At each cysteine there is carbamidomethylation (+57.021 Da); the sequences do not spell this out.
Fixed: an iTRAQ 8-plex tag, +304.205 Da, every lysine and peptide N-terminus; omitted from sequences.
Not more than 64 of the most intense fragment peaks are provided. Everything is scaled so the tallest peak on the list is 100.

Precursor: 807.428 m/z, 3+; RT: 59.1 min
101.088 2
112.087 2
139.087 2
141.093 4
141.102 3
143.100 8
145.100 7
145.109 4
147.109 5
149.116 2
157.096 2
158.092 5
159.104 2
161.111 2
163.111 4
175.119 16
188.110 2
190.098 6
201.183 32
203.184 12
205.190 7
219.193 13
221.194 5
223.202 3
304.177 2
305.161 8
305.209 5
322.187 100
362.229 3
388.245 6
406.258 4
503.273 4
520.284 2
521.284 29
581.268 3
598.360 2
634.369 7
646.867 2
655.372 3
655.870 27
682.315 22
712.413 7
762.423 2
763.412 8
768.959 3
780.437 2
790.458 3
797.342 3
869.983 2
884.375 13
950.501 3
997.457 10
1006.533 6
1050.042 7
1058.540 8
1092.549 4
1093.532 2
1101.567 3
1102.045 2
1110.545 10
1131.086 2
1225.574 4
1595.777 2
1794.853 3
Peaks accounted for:
- y1, 175.12
- y2, 322.19
- y5, 581.27
- y6, 682.32
- y7, 797.34
- y8, 884.38
- y9, 997.46
- y10, 1110.55
- y11, 1225.57
- y14^2+, 950.50
- b1, 406.26
- b2, 521.28
- b3, 634.37
- b4, 763.41
- b5^2+, 598.36
- b6^2+, 655.87
- b7^2+, 712.41
- b8^2+, 768.96
- b10^2+, 869.98
- b14^2+, 1050.04
- y1-NH3, 158.09
- y2-H2O, 304.18
- y2-NH3, 305.16
- b2-H2O, 503.27
- b6-H2O^2+, 646.87
- int DLEK, 790.46
- immonium R-NH3, 112.09
Top candidate: TDLEKDIISDTSGDFR
Chance of being right: 99%
Calculated mass: 2419.2692 Da | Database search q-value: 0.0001

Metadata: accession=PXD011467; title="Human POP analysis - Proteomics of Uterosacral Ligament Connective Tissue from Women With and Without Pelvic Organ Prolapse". Sample organism: Homo sapiens. Conditions of this sample: material: uterosacral ligament connective tissue. Digestion of the proteins employed trypsin. The data come from Q Exactive.